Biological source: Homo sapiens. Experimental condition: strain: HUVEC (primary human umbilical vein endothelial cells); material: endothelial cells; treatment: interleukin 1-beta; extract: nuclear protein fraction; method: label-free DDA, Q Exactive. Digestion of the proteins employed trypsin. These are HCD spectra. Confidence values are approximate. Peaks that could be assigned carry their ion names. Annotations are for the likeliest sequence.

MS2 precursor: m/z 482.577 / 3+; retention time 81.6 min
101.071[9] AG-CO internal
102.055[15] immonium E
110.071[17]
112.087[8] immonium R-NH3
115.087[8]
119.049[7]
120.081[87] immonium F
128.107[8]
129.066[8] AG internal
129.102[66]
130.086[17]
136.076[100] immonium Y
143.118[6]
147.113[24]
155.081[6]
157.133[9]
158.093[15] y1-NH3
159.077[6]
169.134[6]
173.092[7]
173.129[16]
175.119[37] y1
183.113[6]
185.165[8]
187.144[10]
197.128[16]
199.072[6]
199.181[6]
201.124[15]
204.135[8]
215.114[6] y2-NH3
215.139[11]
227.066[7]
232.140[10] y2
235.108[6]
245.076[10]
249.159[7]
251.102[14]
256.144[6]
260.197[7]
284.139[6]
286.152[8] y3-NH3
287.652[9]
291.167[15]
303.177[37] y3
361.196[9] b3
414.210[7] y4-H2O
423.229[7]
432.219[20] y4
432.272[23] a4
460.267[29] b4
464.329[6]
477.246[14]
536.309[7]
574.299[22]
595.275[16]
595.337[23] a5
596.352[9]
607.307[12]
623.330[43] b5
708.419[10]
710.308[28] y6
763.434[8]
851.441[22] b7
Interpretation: RFGVYLDYEAGR
Probability correct: 0.99
Close rivals: n/a
Monoisotopic mass: 1444.7099 Da | Backbone bonds with an ion: 9 of 11 | Observed mass: 1444.709 Da | Stretches of unproven order: R1-G3